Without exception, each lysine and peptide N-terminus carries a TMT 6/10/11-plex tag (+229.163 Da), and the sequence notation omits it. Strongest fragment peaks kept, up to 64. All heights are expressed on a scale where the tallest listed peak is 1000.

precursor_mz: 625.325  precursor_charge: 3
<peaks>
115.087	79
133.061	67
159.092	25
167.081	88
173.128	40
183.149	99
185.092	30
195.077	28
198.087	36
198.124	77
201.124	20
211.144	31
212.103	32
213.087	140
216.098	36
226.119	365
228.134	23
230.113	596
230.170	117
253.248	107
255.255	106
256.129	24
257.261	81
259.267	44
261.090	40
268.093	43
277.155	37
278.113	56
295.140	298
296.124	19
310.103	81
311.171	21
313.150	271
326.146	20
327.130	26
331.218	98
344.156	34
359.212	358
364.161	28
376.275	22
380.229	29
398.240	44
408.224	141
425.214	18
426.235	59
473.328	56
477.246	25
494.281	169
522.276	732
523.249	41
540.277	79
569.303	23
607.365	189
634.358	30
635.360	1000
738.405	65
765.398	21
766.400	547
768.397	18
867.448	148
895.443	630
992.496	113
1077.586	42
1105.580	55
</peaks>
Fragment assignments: [(133.06, "y1 +N"), (230.11, "y2 +P"), (344.16, "y3 +N"), (359.21, "b1 +E"), (522.28, "b2 +Y"), (635.36, "b3 +L"), (766.40, "b4 +M"), (895.44, "b5 +E"), (992.50, "b6 +P"), (1105.58, "b7 +L"), (212.10, "y2-H2O"), (213.09, "y2-NH3"), (326.15, "y3-H2O"), (327.13, "y3-NH3"), (331.22, "a1"), (494.28, "a2"), (607.37, "a3"), (738.41, "a4"), (867.45, "a5"), (1077.59, "a7"), (173.13, "int(SI-CO)"), (183.15, "int(PL-CO)"), (198.09, "int(QS-H2O)"), (198.12, "int(PQ-CO)"), (201.12, "int(SI)"), (211.14, "int(PL)"), (216.10, "int(QS)"), (226.12, "int(PQ)"), (228.13, "int(IN)"), (261.09, "int(ME)"), (277.16, "int(YL)"), (295.14, "int(PQS-H2O)"), (313.15, "int(PQS)"), (426.24, "int(LPQS)"), (540.28, "int(PQSIN)"), (230.17, "cleaved tag")]
Peptide matches:
#1 EYLMEPLPQSINPN | 0.99
Modified residues: only the fixed ones
Theoretical neutral mass: 1872.9494 Da
Share of listed intensity explained: 83%
Cleavages seen: 10 of 13
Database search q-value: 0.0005
Protein: NADPH-dependent aldehyde reductase 1 (KIW84_040221, A0A9D4X4R2)
Residues: 20-33
Measured neutral mass: 1872.953 Da
Termini: one end was not made by the enzyme

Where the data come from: Sample organism: Lathyrus oleraceus subsp. oleraceus. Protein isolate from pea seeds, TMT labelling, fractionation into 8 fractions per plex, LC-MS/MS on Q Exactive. Sample details: material: seed protein isolate. Digestion protease: trypsin. Which instrument? Q Exactive.